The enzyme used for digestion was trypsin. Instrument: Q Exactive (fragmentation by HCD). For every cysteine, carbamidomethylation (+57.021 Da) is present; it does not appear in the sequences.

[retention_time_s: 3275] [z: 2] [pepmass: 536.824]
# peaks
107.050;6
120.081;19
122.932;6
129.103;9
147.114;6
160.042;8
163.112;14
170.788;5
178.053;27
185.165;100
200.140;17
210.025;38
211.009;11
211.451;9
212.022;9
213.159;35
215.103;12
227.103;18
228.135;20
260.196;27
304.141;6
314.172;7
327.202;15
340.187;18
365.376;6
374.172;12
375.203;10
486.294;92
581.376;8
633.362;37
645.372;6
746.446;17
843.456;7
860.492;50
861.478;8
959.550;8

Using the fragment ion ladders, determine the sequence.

The precursor, m/z 536.824 with charge state 2+, has neutral mass 1071.633 Da.

Reading from the C-terminal end, the y series starts at water plus a proton (19.018):
y1 147.114: +128.096 = K
y2 260.196: +113.082 = L/I
y4 486.294: +226.098 = possibly E + P
y5 633.362: +147.068 = F
y6 746.446: +113.084 = L/I
y7 860.492: +114.046 = N
y8 959.550: +99.058 = V
From: last y ion; to: whole peptide (MH+); difference: 113.09 = L/I

b series read N-terminus first; origin at a proton (1.007):
b2 213.159: +212.152 = possibly L/I + V
b3 327.202: +114.043 = N

These singly charged ions give only part of the sequence: LVNLF<226.098>LK. Leu and Ile weigh the same, so both are written L.

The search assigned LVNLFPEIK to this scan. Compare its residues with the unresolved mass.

- PE: calculated 226.095, observed 226.098
Its calculated mass is 1071.633 Da, and the precursor gives 1071.633.

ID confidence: firm, 99%
Fragment assignments: y1 147.114, y2 260.196, y4 486.294, y5 633.362, y6 746.446, y7 860.492, y8 959.550, b2 213.159, b3 327.202, y1-H2O 129.103, y7-NH3 843.456, a2 185.165, int NL-CO 200.140, int PE 227.103, int NL 228.135, int PEI 340.187, int FPE 374.172, int NLF 375.203, Imm-F 120.081